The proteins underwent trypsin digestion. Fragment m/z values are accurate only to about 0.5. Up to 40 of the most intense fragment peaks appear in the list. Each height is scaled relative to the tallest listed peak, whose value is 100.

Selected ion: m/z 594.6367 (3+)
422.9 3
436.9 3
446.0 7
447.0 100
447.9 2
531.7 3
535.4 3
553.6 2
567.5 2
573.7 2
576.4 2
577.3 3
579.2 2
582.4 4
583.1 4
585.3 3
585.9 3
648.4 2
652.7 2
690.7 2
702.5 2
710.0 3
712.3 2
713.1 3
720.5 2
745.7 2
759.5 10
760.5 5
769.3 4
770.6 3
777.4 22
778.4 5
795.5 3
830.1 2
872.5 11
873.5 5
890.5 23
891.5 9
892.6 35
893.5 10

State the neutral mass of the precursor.
1780.888 Da = 3 × (m/z − 1.00728).

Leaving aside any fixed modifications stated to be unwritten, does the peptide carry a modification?
No, none to report.

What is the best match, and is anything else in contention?
1. EYADQLGIPFLETSAK: 0.99

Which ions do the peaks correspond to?
535.4: y5 | 648.4: y6 | 795.5: y7 | 892.6: y8 | 447.0: y8++ | 710.0: y13++ | 777.4: b7 | 890.5: b8 | 446.0: b8++ | 702.5: b6-H2O | 759.5: b7-H2O | 872.5: b8-H2O | 760.5: b7-H2O M+1 | 778.4: b7 M+1 | 891.5: b8 M+1 | 893.5: y8 M+1

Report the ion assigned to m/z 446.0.
The peak at m/z 446.0 is the ion b8++, which here means the first 8 residues (EYADQLGI), charge 2+.

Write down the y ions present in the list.
y5, y6, y7, y8 and y13.

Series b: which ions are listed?
b7 and b8.